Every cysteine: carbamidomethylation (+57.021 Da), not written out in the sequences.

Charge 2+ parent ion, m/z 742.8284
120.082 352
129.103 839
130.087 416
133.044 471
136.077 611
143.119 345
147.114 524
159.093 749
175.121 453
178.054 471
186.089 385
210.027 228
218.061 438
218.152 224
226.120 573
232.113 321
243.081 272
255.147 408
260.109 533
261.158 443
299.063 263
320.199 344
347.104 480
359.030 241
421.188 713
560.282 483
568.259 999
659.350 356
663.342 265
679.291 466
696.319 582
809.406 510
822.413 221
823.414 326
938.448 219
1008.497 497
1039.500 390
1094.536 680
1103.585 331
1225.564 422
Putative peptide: VCGETEIQFCNK
Certainty: 0.99
Mods: only the fixed ones; Theoretical neutral mass: 1483.6436 Da; Precursor mass error: -0.9 ppm; Share of listed intensity explained: 49%; Bond coverage: 9 of 11; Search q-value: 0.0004; Protein's organism: Homo sapiens; Neutral mass: 1483.642 Da; Peptide ends: one end was not made by the enzyme; Residues the ladder does not order: V1-C2, G3-E4
Matched peaks:
147.114: y1 +K
261.158: y2 +N
421.188: y3 +C
568.259: y4 +F
696.319: y5 +Q
809.406: y6 +I
938.448: y7 +E
1039.500: y8 +T
1225.564: y10 +GE
260.109: b2 +VC
129.103: y1-H2O
130.087: y1-NH3
679.291: y5-NH3
232.113: a2
347.104: int CGE
120.082: immonium F
133.044: immonium C(cam)

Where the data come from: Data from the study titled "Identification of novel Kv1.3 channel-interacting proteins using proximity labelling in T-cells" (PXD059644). This one is from Homo sapiens. Conditions of this sample: strain: Jurkat clone E6-1; material: cells; medium: RPMI-1640 with 10% FBS. enzyme=trypsin. For these measurements the instrument was Q Exactive. The peak lists were processed by MaxQuant, which moves fragments of known charge to their 1+ m/z.